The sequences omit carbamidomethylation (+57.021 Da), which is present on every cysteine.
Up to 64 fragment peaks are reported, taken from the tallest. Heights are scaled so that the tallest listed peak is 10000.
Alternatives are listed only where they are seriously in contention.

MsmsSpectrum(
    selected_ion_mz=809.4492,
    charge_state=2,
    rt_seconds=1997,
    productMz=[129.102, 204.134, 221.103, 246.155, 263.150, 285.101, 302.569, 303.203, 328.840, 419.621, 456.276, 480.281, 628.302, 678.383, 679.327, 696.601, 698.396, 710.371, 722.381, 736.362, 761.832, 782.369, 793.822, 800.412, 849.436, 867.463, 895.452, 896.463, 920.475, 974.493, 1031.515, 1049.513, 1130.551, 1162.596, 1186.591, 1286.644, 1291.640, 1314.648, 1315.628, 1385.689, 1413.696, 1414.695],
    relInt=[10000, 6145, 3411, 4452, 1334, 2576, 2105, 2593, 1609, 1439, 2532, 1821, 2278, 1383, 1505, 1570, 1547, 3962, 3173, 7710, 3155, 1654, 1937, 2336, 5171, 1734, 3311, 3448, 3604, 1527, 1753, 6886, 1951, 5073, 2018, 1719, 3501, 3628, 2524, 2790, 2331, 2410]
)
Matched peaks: y7+ 679.33; y8+ 736.36; y9+ 849.44; y10+ 920.48; y11+ 1049.51; y12+ 1162.60; y13+ 1291.64; y14++ 710.37; b4+ 456.28; b6+ 698.40; b15++ 722.38; y11-H2O+ 1031.52
Peptide: VVKEIEALGSSSGSVR
Estimated confidence: 90%
Runners-up: nothing close
Calculated monoisotopic mass: 1616.8733 Da
Mass error: +6.5 ppm
Cleavages seen: 9 of 15
Source protein: Peptidyl-prolyl cis-trans isomerase (ASPBRDRAFT_42598, A0A1L9UMX5)
Precursor neutral mass: 1616.884 Da
Residues the ladder does not order: S10-V15
Further peaks fit a co-eluting peptide: VREENPGISFGQVGK (2+, m/z 808.92): y2+ 204.13; b5+ 628.30; b7+ 782.37; b8+ 895.45; b13+ 1413.70

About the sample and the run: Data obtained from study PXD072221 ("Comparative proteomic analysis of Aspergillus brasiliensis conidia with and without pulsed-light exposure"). Sample source (organism): Aspergillus brasiliensis CBS 101740. Proteins briefly migrated in SDS-PAGE, excised as a single band, cysteines alkylated, trypsin digested; label-free LC-MS/MS on a Q Exactive HF. Sample conditions: strain: CBS 101740; material: conidia; treatment: pulsed light; dose: 1.24 J/cm2. Digest: trypsin. These spectra were measured on Q Exactive HF.